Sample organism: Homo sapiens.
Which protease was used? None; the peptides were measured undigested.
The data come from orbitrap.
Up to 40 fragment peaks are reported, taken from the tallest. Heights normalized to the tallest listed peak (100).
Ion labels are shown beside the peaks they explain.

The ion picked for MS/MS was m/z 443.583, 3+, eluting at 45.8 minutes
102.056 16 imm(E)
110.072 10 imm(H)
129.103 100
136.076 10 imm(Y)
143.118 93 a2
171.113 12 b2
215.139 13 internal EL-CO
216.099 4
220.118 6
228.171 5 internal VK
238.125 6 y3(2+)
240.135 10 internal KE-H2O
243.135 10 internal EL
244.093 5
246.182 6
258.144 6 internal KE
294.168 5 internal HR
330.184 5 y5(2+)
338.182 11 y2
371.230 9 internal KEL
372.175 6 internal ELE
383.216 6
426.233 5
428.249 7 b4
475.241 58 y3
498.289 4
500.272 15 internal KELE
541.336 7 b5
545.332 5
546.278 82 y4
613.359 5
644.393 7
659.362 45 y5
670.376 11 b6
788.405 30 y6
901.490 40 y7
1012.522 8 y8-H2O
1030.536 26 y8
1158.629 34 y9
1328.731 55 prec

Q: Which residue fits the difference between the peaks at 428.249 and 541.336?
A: The spacing of 113.087 matches leucine or isoleucine (L/I), whose residue mass is 113.084.

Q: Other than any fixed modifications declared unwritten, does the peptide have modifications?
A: No, nothing to report.

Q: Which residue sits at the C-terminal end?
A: Y (tyrosine).

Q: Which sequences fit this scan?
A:
#1 AVKELELAHRY (confident)